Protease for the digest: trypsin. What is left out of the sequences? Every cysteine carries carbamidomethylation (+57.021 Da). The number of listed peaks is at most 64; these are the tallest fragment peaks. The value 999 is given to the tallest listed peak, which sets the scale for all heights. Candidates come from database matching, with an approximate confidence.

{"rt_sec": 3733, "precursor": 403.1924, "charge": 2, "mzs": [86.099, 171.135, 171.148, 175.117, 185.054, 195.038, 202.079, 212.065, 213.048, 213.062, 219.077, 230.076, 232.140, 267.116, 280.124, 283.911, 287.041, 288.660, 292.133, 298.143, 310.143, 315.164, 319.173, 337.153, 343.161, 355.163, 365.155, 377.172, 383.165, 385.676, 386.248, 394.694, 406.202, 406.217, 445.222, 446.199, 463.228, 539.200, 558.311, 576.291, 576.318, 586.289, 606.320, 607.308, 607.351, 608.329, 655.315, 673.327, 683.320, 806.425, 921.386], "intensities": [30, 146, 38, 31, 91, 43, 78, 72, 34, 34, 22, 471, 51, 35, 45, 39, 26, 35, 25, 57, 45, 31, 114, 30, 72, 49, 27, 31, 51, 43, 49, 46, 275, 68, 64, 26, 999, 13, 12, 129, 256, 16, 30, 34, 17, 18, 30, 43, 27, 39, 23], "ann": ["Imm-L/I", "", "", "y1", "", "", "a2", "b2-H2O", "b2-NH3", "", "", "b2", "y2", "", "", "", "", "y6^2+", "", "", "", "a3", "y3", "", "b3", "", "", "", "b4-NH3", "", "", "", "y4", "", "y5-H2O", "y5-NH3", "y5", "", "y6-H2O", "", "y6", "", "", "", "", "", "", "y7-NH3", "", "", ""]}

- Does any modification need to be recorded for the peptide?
  No, there is none to report.

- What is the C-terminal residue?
  Arginine (R)

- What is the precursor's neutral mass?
  Applying (m/z − 1.00728) × 2 yields 804.370 Da.

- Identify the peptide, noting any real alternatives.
  * DNLGSSGR (very high)

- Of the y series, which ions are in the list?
  y1, y2, y3, y4, y5 and y6.